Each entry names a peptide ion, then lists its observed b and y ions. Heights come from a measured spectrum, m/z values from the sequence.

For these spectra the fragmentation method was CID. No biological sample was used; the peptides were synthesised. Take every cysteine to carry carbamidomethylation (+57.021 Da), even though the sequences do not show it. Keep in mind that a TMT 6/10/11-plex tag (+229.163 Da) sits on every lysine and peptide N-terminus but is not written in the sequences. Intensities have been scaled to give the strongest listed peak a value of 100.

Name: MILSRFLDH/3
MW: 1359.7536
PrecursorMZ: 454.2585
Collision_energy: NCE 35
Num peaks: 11
156.077 7 y1
271.104 2 y2
361.211 1 b1
415.760 5 b5²⁺
444.240 1 y7²⁺
474.295 4 b2
489.294 2 b6²⁺
531.256 3 y4
545.836 6 b7²⁺
587.379 2 b3
603.349 100 b8²⁺

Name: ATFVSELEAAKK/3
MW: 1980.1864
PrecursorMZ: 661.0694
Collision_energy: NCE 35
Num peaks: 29
301.207 14 b1
367.270 6 y2²⁺
376.276 29 y1
402.255 12 b2
402.789 23 y3²⁺
438.308 100 y4²⁺
502.829 20 y5²⁺
549.323 24 b3
559.371 44 y6²⁺
623.892 9 y7²⁺
648.392 25 b4
667.408 21 y8²⁺
716.942 17 y9²⁺
733.534 21 y2
735.424 14 b5
790.477 36 y10²⁺
803.466 50 b11²⁺
804.571 33 y3
841.000 37 y11²⁺
864.466 45 b6
875.608 22 y4
977.551 14 b7
1004.650 13 y5
1106.593 28 b8
1117.734 6 y6
1177.630 11 b9
1246.777 2 y7
1248.667 6 b10
1333.809 5 y8

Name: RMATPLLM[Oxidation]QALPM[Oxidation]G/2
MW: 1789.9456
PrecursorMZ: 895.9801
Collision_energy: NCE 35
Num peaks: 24
320.127 28 y3
386.271 2 b1
433.212 5 y4
506.812 1 b7²⁺
517.312 2 b2
580.330 3 b8²⁺
588.349 7 b3
632.307 2 y6
644.359 13 b9²⁺
679.878 53 b10²⁺
689.397 18 b4
736.420 100 b11²⁺
779.343 3 y7
784.946 7 b12²⁺
786.449 2 b5
858.464 18 b13²⁺
899.533 3 b6
1012.617 13 b7
1102.563 8 y10
1159.653 7 b8
1203.611 2 y11
1287.711 3 b9
1358.749 9 b10
1471.833 67 b11

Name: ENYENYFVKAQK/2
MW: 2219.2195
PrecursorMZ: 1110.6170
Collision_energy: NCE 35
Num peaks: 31
359.213 9 b1
376.276 22 y1
473.256 10 b2
504.334 13 y2
575.371 35 y3
589.887 2 y6²⁺
636.319 19 b3
671.418 8 y7²⁺
728.440 18 y8²⁺
765.362 37 b4
792.961 9 y9²⁺
823.435 28 b9²⁺
858.953 21 b10²⁺
874.493 10 y10²⁺
879.405 37 b5
922.983 55 b11²⁺
931.514 74 y11²⁺
932.629 87 y4
1031.698 100 y5
1042.468 44 b6
1178.766 44 y6
1189.536 45 b7
1288.605 46 b8
1341.829 25 y7
1455.872 41 y8
1584.915 19 y9
1645.863 33 b9
1716.900 20 b10
1747.978 10 y10
1844.958 23 b11
1862.021 13 y11

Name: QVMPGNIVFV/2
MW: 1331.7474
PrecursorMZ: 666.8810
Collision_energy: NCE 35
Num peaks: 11
265.155 43 y2
364.223 17 y3
457.297 10 b2
477.307 7 y4
588.338 87 b3
648.372 7 y6
745.424 73 y7
856.455 13 b6
876.465 7 y8
969.539 50 b7
1068.607 100 b8

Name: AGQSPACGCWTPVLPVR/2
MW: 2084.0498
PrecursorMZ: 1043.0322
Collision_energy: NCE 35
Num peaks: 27
301.207 8 b1
358.229 20 b2
371.240 28 y3
484.324 16 y4
486.287 56 b3
573.319 60 b4
680.445 84 y6
741.409 20 b6
756.876 4 y13²⁺
781.493 28 y7
901.440 28 b7
958.461 16 b8
967.572 24 y8
1118.492 24 b9
1127.603 12 y9
1184.625 44 y10
1304.571 20 b10
1344.655 24 y11
1405.619 56 b11
1415.692 12 y12
1512.745 100 y13
1599.777 32 y14
1601.740 40 b13
1714.824 24 b14
1727.836 8 y15
1784.857 20 y16
1910.945 12 b16

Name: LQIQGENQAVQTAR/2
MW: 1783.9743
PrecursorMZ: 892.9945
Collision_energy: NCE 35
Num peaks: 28
343.254 50 b1
347.204 10 y3
387.217 2 y7²⁺
444.238 5 y8²⁺
471.313 100 b2
475.262 22 y4
574.331 12 y5
584.397 50 b3
601.300 15 y11²⁺
645.368 32 y6
657.842 2 y12²⁺
712.456 65 b4
721.871 18 y13²⁺
769.477 32 b5
773.426 20 y7
898.520 18 b6
1012.562 15 b7
1016.512 12 y9
1073.533 85 y10
1140.621 30 b8
1201.592 70 y11
1211.658 22 b9
1310.727 43 b10
1314.676 60 y12
1438.785 10 b11
1442.735 77 y13
1539.833 5 b12
1610.870 25 b13

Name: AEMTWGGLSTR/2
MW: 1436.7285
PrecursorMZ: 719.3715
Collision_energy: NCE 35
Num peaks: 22
267.156 3 y5²⁺
276.167 5 y2
301.207 37 b1
363.199 10 y3
430.250 100 b2
476.283 10 y4
504.750 3 y9²⁺
533.304 28 y5
561.290 45 b3
569.271 1 y10²⁺
590.326 38 y6
662.338 57 b4
776.405 50 y7
848.417 34 b5
877.453 63 y8
905.439 35 b6
962.460 73 b7
1008.493 96 y9
1075.544 74 b8
1137.536 76 y10
1162.576 30 b9
1263.624 27 b10

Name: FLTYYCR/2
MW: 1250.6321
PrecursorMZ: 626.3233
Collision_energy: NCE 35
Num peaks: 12
335.150 6 y2
377.239 69 b1
438.208 2 y6²⁺
490.323 50 b2
498.213 12 y3
591.370 60 b3
661.276 26 y4
754.434 100 b4
762.324 71 y5
875.408 94 y6
917.497 98 b5
1077.528 39 b6

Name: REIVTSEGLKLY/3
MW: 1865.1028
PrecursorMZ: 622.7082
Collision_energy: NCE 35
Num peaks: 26
258.161 8 b2²⁺
295.165 8 y2
314.703 5 b3²⁺
364.237 5 b4²⁺
386.271 5 b1
414.761 11 b5²⁺
458.277 49 b6²⁺
515.314 24 b2
522.798 78 b7²⁺
551.309 54 b8²⁺
570.329 3 y8²⁺
607.851 65 b9²⁺
652.423 46 y3
727.466 8 b4
765.507 16 y4
786.480 100 b10²⁺
822.529 41 y5
828.514 8 b5
843.022 24 b11²⁺
915.546 5 b6
951.571 8 y6
1038.603 8 y7
1044.589 8 b7
1101.610 5 b8
1139.651 5 y8
1214.694 3 b9

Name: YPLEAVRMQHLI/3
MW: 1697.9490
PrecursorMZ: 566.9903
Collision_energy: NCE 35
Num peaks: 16
245.186 4 y2
382.245 2 y3
393.234 3 b1
448.760 2 y7²⁺
484.279 5 y8²⁺
510.303 7 y4
529.813 31 b7²⁺
548.800 3 y9²⁺
595.334 3 b8²⁺
603.370 3 b3
653.869 1 y11²⁺
659.363 48 b9²⁺
727.892 100 b10²⁺
732.413 6 b4
784.434 7 b11²⁺
803.450 1 b5